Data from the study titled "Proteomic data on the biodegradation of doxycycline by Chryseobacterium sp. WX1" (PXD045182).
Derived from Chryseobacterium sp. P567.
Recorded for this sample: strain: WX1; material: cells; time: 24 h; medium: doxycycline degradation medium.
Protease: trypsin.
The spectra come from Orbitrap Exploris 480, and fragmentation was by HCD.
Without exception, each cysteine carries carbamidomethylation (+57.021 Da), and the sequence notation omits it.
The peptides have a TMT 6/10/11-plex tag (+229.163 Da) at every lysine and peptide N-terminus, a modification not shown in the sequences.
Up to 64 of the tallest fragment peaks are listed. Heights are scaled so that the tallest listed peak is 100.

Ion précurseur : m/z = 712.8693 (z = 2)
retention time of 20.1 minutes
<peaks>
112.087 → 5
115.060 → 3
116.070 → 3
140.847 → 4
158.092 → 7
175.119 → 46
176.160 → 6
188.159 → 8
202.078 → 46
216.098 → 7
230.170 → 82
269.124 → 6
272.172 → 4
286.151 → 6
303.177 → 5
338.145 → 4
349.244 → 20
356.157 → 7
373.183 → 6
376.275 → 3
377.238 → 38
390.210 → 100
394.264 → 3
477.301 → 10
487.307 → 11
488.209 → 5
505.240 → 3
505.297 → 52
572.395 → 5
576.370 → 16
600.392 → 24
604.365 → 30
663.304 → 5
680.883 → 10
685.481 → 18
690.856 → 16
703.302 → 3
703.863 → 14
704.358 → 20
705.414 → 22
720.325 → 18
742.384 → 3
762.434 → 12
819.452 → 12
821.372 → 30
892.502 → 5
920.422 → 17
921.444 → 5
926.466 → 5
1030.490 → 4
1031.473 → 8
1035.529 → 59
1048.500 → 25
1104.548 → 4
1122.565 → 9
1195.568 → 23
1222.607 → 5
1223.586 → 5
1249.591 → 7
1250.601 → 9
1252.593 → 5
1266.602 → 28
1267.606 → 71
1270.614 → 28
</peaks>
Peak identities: 175.119 -> y1, 303.177 -> y2, 390.210 -> y3, 505.240 -> y4, 663.304 -> y6, 720.325 -> y7, 821.372 -> y8, 1048.500 -> y10, 377.238 -> b1, 505.297 -> b2, 604.365 -> b3, 705.414 -> b4, 762.434 -> b5, 819.452 -> b6, 1035.529 -> b8, 1122.565 -> b9, 158.092 -> y1-NH3, 286.151 -> y2-NH3, 373.183 -> y3-NH3, 488.209 -> y4-NH3, 703.302 -> y7-NH3, 1030.490 -> y10-H2O, 1031.473 -> y10-NH3, 1104.548 -> b9-H2O, 349.244 -> a1, 477.301 -> a2, 576.370 -> a3, 703.863 -> precursor-H2O++, 704.358 -> precursor-NH3++, 216.098 -> SQ internal, 112.087 -> immonium R-NH3, 230.170 -> cleaved tag
Ranked matches: {"FQVTGGTDSQR": "confident, 99%"}
Monoisotopic mass: 1423.7258 Da | Bond coverage: 10 of 10 | Source protein: Glycoside hydrolase family 92 protein (EG352_16035, A0AAD0YY60) | Location: 303-313 | Measured neutral mass: 1423.724 Da